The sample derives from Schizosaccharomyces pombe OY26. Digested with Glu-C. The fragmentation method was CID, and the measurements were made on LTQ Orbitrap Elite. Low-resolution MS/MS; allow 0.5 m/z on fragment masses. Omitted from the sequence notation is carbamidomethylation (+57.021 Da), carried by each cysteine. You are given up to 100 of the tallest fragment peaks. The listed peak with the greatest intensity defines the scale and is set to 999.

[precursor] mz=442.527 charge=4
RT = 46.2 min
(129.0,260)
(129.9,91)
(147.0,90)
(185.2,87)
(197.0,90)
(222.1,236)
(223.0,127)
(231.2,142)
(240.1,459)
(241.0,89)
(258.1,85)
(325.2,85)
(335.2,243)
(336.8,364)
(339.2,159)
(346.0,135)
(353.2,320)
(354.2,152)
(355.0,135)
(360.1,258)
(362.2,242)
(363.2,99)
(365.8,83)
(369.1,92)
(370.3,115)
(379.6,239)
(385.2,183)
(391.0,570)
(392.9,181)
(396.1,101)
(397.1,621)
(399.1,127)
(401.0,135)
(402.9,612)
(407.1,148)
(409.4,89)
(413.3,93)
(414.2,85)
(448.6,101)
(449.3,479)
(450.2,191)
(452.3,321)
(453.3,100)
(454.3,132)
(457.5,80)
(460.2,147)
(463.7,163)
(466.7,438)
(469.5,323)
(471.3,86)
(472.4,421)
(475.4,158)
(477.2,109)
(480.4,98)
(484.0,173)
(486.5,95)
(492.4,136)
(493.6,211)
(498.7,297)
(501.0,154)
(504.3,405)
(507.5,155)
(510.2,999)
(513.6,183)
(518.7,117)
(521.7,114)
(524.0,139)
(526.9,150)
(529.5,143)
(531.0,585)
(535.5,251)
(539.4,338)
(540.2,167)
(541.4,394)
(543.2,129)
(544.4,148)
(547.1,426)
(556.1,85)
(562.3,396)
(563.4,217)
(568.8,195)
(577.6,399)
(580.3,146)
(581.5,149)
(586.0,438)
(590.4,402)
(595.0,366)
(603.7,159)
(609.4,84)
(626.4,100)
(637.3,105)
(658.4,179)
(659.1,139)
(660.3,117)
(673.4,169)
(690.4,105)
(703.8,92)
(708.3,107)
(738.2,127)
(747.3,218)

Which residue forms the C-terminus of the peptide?
Lysine (K)

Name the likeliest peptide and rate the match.
[Gln->pyro-Glu]-QKIVKQKLKQLSSQK
ID confidence: almost certain, 99%

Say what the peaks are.
b2-H2O 222.1
b2 240.1
y2-NH3 258.1
a3 325.2
b3-H2O 335.2
b3 353.2
y3 362.2
b10^3+ 402.9
y4 449.3
y4 M+1 450.2
b4 452.3
b4 M+1 453.3
b12^3+ 469.5
y12^3+ 472.4
b8^2+ 475.4
y13^3+ 510.2
b9^2+ 539.4
y5 562.3
b5 580.3
y11^2+ 658.4
y6 or b6-H2O 690.4

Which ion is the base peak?
m/z 510.2, ion y13^3+, the last 13 residues (IVKQKLKQLSSQK), charge 3+.

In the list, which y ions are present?
y3, y4, y5, y11, y12 and y13.

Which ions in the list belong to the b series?
b2, b3, b4, b5, b8, b9, b10 and b12.

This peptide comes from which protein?
Large ribosomal subunit protein eL34A (rpl3401, O42846), residues 98 to 112.